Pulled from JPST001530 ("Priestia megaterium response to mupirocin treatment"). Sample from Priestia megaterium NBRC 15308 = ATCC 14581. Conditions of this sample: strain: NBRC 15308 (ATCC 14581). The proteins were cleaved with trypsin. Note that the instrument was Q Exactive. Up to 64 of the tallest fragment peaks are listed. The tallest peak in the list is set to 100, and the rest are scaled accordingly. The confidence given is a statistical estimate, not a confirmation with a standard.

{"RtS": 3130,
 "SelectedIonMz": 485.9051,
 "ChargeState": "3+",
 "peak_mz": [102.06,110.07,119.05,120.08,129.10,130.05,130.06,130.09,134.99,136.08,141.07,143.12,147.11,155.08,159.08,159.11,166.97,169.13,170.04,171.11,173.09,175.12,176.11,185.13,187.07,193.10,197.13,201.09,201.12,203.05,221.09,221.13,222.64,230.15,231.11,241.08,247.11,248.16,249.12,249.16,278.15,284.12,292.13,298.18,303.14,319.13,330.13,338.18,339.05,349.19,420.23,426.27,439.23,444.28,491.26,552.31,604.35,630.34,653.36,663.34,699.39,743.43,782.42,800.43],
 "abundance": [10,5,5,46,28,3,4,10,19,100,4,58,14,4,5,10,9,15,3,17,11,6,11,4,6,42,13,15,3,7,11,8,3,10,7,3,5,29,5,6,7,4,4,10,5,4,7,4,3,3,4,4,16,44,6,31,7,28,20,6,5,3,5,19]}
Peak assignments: 147.11 -> y1; 248.16 -> y2; 444.28 -> y4; 222.64 -> y4++; 630.34 -> y6; 743.43 -> y7; 221.09 -> b2; 292.13 -> b3; 129.10 -> y1-H2O; 130.09 -> y1-NH3; 230.15 -> y2-H2O; 426.27 -> y4-H2O; 193.10 -> a2; 284.12 -> int GEP; 298.18 -> int PVT; 330.13 -> int AEE; 102.06 -> Imm-E; 136.08 -> Imm-Y
Leading candidate: GYAEEYLGEPVTK
Confidence in the match: firm, 99%
Elemental formula: C66H98N14O23
Error: +0.4 ppm
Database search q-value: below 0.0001
Protein's organism: Priestia megaterium
Order taken from the database: G1-Y2, E4-Y6, G8-E9, P10-V11
Likely also present: AVFTIYRT (2+), giving 171.11 -> b2; 439.23 -> y3; 552.31 -> y4; 653.36 -> y5; 800.43 -> y6